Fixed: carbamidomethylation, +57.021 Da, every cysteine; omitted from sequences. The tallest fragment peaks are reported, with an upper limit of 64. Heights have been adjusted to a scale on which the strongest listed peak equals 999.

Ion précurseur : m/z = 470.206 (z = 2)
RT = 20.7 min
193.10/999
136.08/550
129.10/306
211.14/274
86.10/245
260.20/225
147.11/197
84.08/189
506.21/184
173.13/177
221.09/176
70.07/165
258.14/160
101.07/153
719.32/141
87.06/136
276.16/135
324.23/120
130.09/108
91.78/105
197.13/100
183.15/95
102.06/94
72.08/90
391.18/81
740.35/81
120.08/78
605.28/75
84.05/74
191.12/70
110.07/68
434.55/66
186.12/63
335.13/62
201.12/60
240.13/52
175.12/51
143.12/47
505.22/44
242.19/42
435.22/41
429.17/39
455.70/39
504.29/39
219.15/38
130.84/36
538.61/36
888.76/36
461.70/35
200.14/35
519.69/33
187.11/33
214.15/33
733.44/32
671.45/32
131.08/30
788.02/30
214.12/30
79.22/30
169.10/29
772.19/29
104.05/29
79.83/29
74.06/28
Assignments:
mz,ion
147.11,y1
276.16,y2
391.18,y3
506.21,y4
605.28,y5
719.32,y6
221.09,b2
335.13,b3
129.10,y1-H2O
130.09,y1-NH3
258.14,y2-H2O
193.10,a2
186.12,int NV-CO
214.12,int NV
72.08,immonium V
84.05,immonium E-H2O
84.08,immonium K-NH3
87.06,immonium N
102.06,immonium E
136.08,immonium Y
First choice: GYNVN[Deamidated]DEK (confidence 98%)
Modifications: deamidation on N5
Formula: C39H58N10O17
Matched intensity: 55%
Backbone bonds with an ion: 6 of 7
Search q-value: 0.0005
Taxon: Mus musculus
Precursor neutral mass: 938.397 Da
Residues whose order the peaks leave open: G1-Y2

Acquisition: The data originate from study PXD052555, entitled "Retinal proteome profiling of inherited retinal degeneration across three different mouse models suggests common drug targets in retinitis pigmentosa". Organism(s): Mus musculus. Sample conditions: material: retina; genotype: Pde6b rd10 homozygous; health: retinitis pigmentosa model; time: postnatal day 38; setting: dark rearing to postnatal day 28, then cyclic light rearing for 9 days; sex: female. Enzyme: trypsin. Fragmentation: HCD; instrument: Q Exactive.